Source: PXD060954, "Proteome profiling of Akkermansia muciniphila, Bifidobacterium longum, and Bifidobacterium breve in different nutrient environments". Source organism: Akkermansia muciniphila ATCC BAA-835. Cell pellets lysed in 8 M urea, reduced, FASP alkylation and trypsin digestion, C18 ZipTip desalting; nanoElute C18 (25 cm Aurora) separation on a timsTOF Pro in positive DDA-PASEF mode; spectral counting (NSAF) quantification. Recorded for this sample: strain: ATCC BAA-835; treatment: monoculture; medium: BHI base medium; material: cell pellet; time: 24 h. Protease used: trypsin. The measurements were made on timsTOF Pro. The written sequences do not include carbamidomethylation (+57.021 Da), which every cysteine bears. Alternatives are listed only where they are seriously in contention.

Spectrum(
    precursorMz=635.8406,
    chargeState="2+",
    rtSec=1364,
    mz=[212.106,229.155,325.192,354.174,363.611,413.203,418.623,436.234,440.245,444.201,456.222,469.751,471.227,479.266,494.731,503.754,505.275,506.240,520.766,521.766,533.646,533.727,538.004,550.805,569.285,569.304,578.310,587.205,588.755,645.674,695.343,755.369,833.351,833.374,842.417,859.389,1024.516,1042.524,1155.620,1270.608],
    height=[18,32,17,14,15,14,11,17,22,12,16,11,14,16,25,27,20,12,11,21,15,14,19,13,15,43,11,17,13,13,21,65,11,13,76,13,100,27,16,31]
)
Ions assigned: 1024.516: b9-H2O | 842.417: b7 | 755.369: b6 | 569.304: b5 | 229.155: y2 | 1042.524: b9 | 521.766: b9++ | 1155.620: b10 | 413.203: b7-NH3++ | 578.310: b10++
Proposed sequence: RSPEVWSISLP 0.99
Mass error: -4.0 ppm; Backbone bonds with an ion: 5 of 10; From protein: Kelch repeat-containing protein (Amuc_1425, B2UKX4); Location: 317-327; Neutral mass: 1269.667 Da; Order taken from the database: R1-V5, I8-S9